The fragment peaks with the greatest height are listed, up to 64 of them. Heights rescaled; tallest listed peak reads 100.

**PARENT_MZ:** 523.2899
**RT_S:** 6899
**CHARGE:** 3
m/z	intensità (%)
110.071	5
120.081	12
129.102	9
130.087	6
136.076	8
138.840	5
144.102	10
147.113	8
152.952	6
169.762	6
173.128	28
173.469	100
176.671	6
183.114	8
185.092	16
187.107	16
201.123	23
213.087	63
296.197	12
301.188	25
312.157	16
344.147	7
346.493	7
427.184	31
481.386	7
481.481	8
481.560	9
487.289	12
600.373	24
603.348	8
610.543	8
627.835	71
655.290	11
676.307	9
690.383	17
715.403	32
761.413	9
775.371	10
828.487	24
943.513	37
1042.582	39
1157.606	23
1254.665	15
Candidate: ISIPDVDLDLK[Carboxymethyl]GPK, 75%; alternatively other, 25%
Precursor neutral mass: 1566.848 Da
Explained peaks:
y1-H2O	129.102
y1-NH3	130.087
y1	147.113
a2	173.128
b2-H2O	183.114
internal PD-CO	185.092
b2	201.123
internal PD	213.087
b3-H2O	296.197
y3	301.188
internal PDV	312.157
internal DLD	344.147
internal PDVD	427.184
y4	487.289
y5	600.373
y11++	627.835
y6	715.403
y7	828.487
y8	943.513
y9	1042.582
y10	1157.606
y11	1254.665

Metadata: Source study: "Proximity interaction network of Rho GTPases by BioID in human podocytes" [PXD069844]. Sample source (organism): Homo sapiens. Cleavage enzyme: trypsin. Tandem mass spectra were obtained on Orbitrap Fusion.